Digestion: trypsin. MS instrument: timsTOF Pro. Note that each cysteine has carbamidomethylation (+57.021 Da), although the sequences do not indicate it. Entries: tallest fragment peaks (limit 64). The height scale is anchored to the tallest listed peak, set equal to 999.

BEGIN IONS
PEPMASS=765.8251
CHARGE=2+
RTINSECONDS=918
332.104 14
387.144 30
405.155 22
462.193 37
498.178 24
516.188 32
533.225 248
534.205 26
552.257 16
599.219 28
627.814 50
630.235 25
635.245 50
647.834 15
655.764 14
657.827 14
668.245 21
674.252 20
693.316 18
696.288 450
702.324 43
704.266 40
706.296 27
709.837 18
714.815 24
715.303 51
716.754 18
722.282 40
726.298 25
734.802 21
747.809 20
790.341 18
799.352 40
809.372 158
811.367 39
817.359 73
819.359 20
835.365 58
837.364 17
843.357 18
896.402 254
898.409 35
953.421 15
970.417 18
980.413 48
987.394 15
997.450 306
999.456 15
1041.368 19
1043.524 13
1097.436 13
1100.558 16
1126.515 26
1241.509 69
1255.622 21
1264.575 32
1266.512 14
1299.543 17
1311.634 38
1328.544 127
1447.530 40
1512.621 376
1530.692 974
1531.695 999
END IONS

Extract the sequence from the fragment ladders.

The precursor m/z of 765.8251 at charge 2+ translates to a neutral mass of 1529.636 Da.

y series, C-terminal end first, starting from the mass of water plus a proton (19.018):
y ion 462.193: +443.175 = a gap, not read here
y ion 533.225: +71.032 = A
y ion 696.288: +163.063 = Y
y ion 809.372: +113.084 = L/I
y ion 896.402: +87.030 = S
y ion 997.450: +101.048 = T
y ion 1241.509: +244.059 = a gap consistent with D + E
y ion 1328.544: +87.035 = S
The whole peptide (MH+) lies 202.10 above the last y ion, matching perhaps T + T

b ions read from the N-terminal end; the starting point is a proton (1.007):
b ion 405.155: +404.148 = a gap, not read here
b ion 534.205: +129.050 = E
b ion 635.245: +101.040 = T
b ion 722.282: +87.037 = S
b ion 835.365: +113.083 = L/I

Across the two ladders, b 405.155 to the complement of y 1241.509: 115.01 = D

From these steps alone: (202.10 Da)SDETSLYA(443.175 Da). Any L could be I.

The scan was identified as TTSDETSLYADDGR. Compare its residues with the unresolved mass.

202.10 = TT (calculated 202.095)
443.175 = DDGR (calculated 443.176)
Its calculated mass is 1529.648 Da, and the precursor gives 1529.636.

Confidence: near certain, 99%
Fragment ions: 332.104 int(SDE); 387.144 b4-H2O; 405.155 b4; 462.193 y4; 516.188 b5-H2O; 533.225 y5; 534.205 b5; 635.245 b6; 655.764 y12-H2O^2; 696.288 y6; 704.266 b7-H2O; 706.296 y13-H2O^2; 715.303 y13^2; 722.282 b7; 809.372 y7; 817.359 b8-H2O; 835.365 b8; 896.402 y8; 980.413 b9-H2O; 997.450 y9; 1126.515 y10; 1241.509 y11; 1299.543 b12; 1328.544 y12